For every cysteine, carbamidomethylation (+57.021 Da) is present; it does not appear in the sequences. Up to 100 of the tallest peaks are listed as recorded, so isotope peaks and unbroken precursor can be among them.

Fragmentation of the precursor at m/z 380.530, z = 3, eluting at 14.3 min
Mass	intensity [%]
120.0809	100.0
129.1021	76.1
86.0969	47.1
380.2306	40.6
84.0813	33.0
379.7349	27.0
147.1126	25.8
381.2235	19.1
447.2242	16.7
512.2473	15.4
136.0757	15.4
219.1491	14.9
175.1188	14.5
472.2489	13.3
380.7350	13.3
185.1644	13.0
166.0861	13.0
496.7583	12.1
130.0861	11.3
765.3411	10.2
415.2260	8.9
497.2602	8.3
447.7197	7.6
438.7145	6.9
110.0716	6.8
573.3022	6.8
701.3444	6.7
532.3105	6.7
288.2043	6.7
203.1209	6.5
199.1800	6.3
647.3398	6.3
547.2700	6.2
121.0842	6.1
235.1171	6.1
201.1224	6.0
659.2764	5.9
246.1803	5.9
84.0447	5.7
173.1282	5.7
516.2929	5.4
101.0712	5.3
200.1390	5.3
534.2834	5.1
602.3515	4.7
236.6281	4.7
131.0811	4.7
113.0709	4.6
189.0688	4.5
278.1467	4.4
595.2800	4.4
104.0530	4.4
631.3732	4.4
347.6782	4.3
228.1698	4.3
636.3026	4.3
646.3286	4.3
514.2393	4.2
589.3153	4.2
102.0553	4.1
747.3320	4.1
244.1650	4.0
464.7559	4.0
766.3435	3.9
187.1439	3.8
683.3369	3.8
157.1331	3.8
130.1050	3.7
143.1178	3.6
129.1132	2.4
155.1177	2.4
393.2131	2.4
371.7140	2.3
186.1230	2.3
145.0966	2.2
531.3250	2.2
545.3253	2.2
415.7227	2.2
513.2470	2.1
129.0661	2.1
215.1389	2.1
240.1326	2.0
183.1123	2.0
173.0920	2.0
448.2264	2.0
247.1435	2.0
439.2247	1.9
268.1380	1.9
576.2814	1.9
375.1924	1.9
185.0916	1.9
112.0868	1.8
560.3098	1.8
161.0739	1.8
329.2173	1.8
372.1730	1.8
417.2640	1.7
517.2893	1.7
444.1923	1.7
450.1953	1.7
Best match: FVKENEM(ox)VK - almost certain, 99%
Formula: C50H82N12O16S; Matched intensity: 45%; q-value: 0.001
Interpreted peaks: E-H2O immonium (84.0447); K-NH3 immonium (84.0813); E immonium (102.0553); M immonium (104.0530); F immonium (120.0809); F immonium 13C (121.0842); y1-H2O (129.1021); y1-NH3 (130.0861); y1-H2O 13C (130.1050); y1 (147.1126); a2 (219.1491); y2-H2O (228.1698); y2 (246.1803); b2 (247.1435); y3-CH4SO (329.2173); y3 (393.2131); y7-CH4SO++ (415.2260); y7-NH3++ (438.7145); y7++ (447.2242); y8-CH4SO++ (464.7559); y8++ (496.7583); y8++ 13C (497.2602); y5 (636.3026); y6-CH4SO (701.3444); y6-H2O (747.3320); y6 (765.3411); y6 13C (766.3435)

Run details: Protease used: trypsin.